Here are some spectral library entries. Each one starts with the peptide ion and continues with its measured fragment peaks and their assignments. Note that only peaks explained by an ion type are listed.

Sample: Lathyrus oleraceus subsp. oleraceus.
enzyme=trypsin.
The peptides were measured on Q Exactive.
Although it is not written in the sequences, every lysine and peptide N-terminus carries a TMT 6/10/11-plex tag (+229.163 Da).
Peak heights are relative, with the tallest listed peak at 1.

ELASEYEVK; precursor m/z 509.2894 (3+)
136.076 1.000 = immonium Y
189.087 0.012 = int(SE-CO)
199.071 0.050 = int(SE-H2O)
217.082 0.029 = int(SE)
230.170 0.303 = whole tag
265.118 0.106 = int(EY-CO)
275.103 0.012 = int(EY-H2O)
293.113 0.062 = int(EY)
331.218 0.109 = a1
359.213 0.434 = b1
359.249 0.023 = y1-NH3
376.276 0.872 = y1
444.302 0.108 = a2
472.297 0.446 = b2
475.344 0.684 = y2
515.339 0.080 = a3
543.334 0.535 = b3
586.376 0.135 = y3-H2O
602.371 0.117 = a4
604.387 0.269 = y3
612.355 0.358 = b4-H2O
630.366 0.459 = b4
731.414 0.303 = a5
741.398 0.156 = b5-H2O
759.409 0.598 = b5
767.450 0.070 = y4
894.477 0.061 = a6
922.472 0.068 = b6
1051.517 0.031 = b7
Reliability: high

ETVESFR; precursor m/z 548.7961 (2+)
112.087 0.100 = immonium R-NH3
120.081 0.542 = immonium F
158.092 0.297 = y1-NH3
175.119 0.821 = y1
230.170 0.729 = whole tag
305.160 0.191 = y2-NH3
322.187 0.076 = y2
331.218 0.165 = a1
359.213 0.280 = b1
392.192 0.076 = y3-NH3
409.220 0.394 = y3
432.266 0.085 = a2
460.261 0.546 = b2
531.335 0.102 = a3
538.266 0.091 = y4
541.319 0.072 = b3-H2O
559.329 0.424 = b3
660.376 0.105 = a4
688.371 0.596 = b4
738.377 0.362 = y6
747.408 0.080 = a5
757.391 0.149 = b5-H2O
775.403 0.287 = b5
1096.583 1.000 = prec
Reliability: high

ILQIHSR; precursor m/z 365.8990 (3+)
110.072 0.550 = immonium H
112.087 0.043 = immonium R-NH3
157.108 0.022 = y1-H2O
158.092 0.082 = y1-NH3
175.119 0.302 = y1
191.103 0.029 = y3-H2O^2+
225.098 0.090 = int(HS)
230.170 0.642 = whole tag
244.140 0.024 = y2-H2O
245.124 0.062 = y2-NH3
251.150 0.079 = int(IH)
262.151 0.342 = y2
315.259 0.414 = a1
343.254 1.000 = b1
381.199 0.069 = y3-H2O
382.183 0.090 = y3-NH3
399.210 0.601 = y3
428.342 0.086 = a2
456.338 0.582 = b2
512.294 0.132 = y4
556.402 0.094 = a3
584.396 0.236 = b3
623.325 0.078 = y5-NH3
640.352 0.034 = y5
753.440 0.023 = y6
Reliability: high

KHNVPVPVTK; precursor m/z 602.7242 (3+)
110.071 0.124 = immonium H
230.170 0.675 = whole tag
362.747 0.127 = b2^2+
376.275 0.241 = y1
477.323 0.447 = y2
576.393 0.138 = y3
587.425 0.197 = b1
673.445 0.944 = y4
707.429 0.199 = b9-NH3^2+
838.528 1.000 = b3
909.604 0.747 = a4
937.598 0.405 = b4
Reliability: high